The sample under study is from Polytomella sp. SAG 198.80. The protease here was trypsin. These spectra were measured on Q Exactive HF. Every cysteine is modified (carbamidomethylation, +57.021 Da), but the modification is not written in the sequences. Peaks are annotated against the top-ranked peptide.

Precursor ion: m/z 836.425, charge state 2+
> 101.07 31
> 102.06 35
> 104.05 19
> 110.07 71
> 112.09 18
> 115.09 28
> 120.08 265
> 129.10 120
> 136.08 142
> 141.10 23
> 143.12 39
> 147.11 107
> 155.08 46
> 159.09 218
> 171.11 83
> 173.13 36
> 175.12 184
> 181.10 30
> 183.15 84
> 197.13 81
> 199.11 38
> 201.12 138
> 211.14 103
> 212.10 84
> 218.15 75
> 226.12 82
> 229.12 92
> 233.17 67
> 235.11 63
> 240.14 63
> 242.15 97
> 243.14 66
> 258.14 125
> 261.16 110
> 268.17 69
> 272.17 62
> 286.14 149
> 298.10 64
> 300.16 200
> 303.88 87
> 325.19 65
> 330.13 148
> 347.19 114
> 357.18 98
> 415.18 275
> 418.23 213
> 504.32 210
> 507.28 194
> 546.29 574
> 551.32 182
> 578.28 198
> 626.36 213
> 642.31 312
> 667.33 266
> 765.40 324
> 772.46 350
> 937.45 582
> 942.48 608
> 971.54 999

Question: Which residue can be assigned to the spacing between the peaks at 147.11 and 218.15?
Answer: With a residue mass of 71.04, alanine (A) matches the gap of 71.04.

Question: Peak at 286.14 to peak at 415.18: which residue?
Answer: The residue matching the gap of 129.04 is glutamate (E), residue mass 129.04.

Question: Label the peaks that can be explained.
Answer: 147.11 = y1 +K; 218.15 = y2 +A; 347.19 = y3 +E; 418.23 = y4 +A; 546.29 = y6 +GA; 772.46 = y8 +IL; 286.14 = b3 +ADV; 415.18 = b4 +E; 129.10 = y1-H2O; 201.12 = y2-NH3; 258.14 = a3; 242.15 = internal LGA; 300.16 = internal VEA; 357.18 = internal ADVA; 102.06 = immonium E

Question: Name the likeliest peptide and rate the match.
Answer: ADVEADVAEILGAAEAK, probability 0.99